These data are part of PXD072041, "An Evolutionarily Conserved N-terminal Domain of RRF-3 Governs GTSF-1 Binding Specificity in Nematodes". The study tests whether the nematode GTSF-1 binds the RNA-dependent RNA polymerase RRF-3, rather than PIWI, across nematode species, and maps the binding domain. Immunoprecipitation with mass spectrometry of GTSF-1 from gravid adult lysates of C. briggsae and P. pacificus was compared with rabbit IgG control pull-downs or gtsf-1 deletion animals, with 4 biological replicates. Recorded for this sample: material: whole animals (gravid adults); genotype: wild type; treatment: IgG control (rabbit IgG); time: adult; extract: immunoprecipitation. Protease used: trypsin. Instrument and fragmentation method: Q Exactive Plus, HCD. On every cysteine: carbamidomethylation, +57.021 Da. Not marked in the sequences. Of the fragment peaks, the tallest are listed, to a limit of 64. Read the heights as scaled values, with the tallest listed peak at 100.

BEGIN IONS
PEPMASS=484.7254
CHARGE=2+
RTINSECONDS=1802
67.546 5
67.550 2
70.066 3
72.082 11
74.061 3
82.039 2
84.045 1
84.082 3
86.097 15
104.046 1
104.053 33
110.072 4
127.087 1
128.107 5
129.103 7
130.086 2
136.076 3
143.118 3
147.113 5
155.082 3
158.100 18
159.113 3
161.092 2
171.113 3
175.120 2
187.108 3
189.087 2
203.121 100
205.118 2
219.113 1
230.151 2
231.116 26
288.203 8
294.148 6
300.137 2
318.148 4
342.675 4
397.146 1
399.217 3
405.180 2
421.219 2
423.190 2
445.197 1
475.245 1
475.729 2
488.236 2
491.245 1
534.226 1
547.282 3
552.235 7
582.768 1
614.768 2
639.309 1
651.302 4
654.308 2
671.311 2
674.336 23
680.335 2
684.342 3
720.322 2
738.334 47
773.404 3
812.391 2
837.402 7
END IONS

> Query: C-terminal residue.
K, that is, lysine.

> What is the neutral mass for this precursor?
It is 967.436 Da, since (m/z − 1.00728) × 2 gives that value.

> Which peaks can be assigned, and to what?
imm. V (72.082); imm. E-18 (84.045); imm. K-17 (84.082); imm. M (104.053); y1-18 (129.103); y1-17 (130.086); y1 (147.113); internal VS-28 (159.113); internal VS (187.108); a2 (203.121); y2-64 (230.151); b2 (231.116); y2 (294.148); b3-18 (300.137); b3 (318.148); y3-18 (405.180); y3 (423.190); y4-64 (488.236); y4-18 (534.226); y4 (552.235); y5 (651.302); y6-64 (674.336); y6-18 (720.322); y6 (738.334); y7-64 (773.404); y7 (837.402)

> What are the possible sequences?
MVSVEEM[Oxidation]K, secure, 99%

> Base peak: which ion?
For m/z 203.121, the assignment is a2: the first 2 residues (MV), charge 1+, minus CO.